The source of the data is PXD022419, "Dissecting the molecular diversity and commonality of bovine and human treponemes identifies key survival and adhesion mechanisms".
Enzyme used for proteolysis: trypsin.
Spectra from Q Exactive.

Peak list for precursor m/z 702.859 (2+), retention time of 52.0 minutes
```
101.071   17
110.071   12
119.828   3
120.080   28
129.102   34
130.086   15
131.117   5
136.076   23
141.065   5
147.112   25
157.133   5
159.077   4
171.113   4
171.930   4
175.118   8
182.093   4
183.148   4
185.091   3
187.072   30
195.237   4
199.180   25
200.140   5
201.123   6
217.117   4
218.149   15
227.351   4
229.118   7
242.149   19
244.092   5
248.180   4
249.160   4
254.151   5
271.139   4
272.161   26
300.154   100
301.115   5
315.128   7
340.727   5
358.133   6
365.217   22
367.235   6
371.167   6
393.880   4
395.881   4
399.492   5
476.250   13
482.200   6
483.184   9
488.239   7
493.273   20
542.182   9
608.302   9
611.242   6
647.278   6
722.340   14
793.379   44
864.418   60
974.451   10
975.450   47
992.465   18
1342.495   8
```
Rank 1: ADLIQAANDQFAK
Reliability: 99%
Other possibilities: none
Formula: C61H97N17O21 | Calculated mass: 1403.7045 Da | Matched intensity: 70% | Bond coverage: 10 of 12 | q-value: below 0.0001 | Protein match: ClbS/DfsB family four-helix bundle protein (HMPREF9195_00852, A0AA87TFC0) | Observed mass: 1403.703 Da
Peak assignments:
m/z 101.071: imm(Q)
m/z 120.080: imm(F)
m/z 129.102: y1-H2O
m/z 130.086: y1-NH3
m/z 147.112: y1
m/z 159.077: a2
m/z 187.072: b2
m/z 200.140: y2-H2O
m/z 201.123: y2-NH3
m/z 218.149: y2
m/z 229.118: int. DL
m/z 242.149: int. IQ
m/z 244.092: int. DQ
m/z 271.139: int. QAA
m/z 272.161: a3
m/z 300.154: b3
m/z 301.115: int. AND
m/z 358.133: int. NDQ
m/z 365.217: y3
m/z 476.250: y4-NH3
m/z 493.273: y4
m/z 608.302: y5
m/z 722.340: y6
m/z 793.379: y7
m/z 864.418: y8
m/z 975.450: y9-NH3